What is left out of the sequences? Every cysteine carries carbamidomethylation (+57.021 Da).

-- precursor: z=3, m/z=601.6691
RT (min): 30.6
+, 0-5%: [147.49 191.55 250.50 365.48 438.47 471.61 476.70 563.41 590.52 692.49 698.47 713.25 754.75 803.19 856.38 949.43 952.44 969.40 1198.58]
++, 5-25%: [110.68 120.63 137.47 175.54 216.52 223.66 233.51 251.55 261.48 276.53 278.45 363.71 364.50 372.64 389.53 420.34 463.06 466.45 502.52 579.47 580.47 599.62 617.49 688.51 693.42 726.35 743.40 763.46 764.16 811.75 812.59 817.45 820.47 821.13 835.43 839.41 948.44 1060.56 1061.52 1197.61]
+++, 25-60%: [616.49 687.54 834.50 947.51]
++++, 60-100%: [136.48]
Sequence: YNTNLHILFANLLTR
Match probability: 0.99
Close rivals: n/a
Modified residues: none
Monoisotopic mass: 1801.9839 Da
Error: +0.9 ppm
Bonds covered: 12 of 14
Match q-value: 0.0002
From protein: Integrator complex subunit 1 (IntS1, Q9W1C5)
Residues: 175-189
Protein's organism: Drosophila melanogaster
Observed mass: 1801.985 Da
Order not fixed by the main ion series: N4-L5, T14-R15
Peak labels:
- 136.48: imm Y
- 947.51: y8
- 834.50: y7
- 687.54: y6
- 616.49: y5
- 1060.56: y9
- 389.53: y3
- 948.44: y8 iso1
- 599.62: y10++
- 811.75: y14-H2O++
- 820.47: y14++
- 763.46: y13++
- 835.43: y7 iso1
- 278.45: b2
- 502.52: y4
- 1061.52: y9 iso1
- 276.53: y2
- 688.51: y6 iso1
- 726.35: b6-NH3
- 1197.61: y10
- 743.40: b6
- 617.49: y5 iso1
- 856.38: b7
- 713.25: y12++
- 1198.58: y10 iso1
- 590.52: y10-H2O++

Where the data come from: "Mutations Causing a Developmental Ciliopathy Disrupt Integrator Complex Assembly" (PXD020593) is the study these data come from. The study covers Drosophila melanogaster and Homo sapiens. Cleaved with trypsin. Measured on Orbitrap Fusion. Fragment m/z values are accurate only to about 0.5.